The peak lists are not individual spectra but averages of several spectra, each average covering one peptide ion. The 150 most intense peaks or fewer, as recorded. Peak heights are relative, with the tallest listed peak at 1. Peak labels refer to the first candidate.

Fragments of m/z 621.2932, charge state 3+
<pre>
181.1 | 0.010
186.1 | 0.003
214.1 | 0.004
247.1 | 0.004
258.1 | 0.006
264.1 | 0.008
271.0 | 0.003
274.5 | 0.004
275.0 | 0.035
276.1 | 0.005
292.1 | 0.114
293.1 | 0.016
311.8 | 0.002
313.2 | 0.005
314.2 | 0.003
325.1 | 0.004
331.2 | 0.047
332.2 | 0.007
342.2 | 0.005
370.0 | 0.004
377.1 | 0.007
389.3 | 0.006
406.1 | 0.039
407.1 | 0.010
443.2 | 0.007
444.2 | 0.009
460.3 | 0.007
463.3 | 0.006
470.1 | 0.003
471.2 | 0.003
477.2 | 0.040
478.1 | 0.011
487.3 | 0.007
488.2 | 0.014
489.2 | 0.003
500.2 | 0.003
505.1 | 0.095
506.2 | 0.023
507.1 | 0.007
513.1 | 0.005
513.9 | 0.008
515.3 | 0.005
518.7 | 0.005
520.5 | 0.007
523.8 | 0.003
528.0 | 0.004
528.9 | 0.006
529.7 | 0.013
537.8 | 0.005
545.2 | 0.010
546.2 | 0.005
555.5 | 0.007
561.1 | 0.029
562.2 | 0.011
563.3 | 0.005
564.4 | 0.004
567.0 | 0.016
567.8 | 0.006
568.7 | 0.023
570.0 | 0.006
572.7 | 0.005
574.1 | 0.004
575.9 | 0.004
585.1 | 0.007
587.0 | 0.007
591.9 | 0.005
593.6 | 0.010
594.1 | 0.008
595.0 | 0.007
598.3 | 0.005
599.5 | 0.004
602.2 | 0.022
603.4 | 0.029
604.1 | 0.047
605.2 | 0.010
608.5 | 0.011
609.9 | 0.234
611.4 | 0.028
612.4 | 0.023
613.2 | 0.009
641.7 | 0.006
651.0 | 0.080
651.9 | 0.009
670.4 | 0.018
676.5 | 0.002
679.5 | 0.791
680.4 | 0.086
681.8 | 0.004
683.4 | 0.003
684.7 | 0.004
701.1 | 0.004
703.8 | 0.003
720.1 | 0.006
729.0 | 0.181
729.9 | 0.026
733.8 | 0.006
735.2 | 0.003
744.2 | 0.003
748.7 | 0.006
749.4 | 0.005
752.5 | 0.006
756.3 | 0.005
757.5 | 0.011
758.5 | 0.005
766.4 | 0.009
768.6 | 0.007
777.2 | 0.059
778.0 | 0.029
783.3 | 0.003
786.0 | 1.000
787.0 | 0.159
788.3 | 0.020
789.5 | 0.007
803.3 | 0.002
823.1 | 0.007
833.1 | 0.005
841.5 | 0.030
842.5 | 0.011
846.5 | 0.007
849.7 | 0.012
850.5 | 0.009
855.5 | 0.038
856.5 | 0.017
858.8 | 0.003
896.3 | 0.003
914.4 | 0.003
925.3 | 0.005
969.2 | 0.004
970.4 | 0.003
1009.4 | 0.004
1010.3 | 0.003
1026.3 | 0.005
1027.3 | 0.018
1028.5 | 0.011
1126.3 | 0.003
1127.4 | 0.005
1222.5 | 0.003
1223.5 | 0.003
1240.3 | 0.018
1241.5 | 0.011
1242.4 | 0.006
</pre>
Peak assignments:
331.2  y(3) +PSK
651.0  y(12)++
679.5  y(13)++ +G
729.0  y(14)++ +V
786.0  y(15)++ +N
292.1  b(2) +YQ
406.1  b(3) +N
505.1  b(4) +V
275.0  b(2)-NH3
477.2  a(4)
407.1  b(3) isotope
506.2  b(4) isotope
Candidate: YQNVGGGC[Carbamidomethyl]THWGTIPSK
Assignment confidence: 0.99
Chemical formula: C81H120N24O25S
Matched intensity: 60%
Protein match: Soluble pyridine nucleotide transhydrogenase (sthA, P27306)
Position in protein: 38-54
Protein's organism: Escherichia coli

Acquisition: Species sampled: Escherichia coli. Ion dissociation was performed by CID. Fragment masses are of low resolution, good to about 0.5 m/z.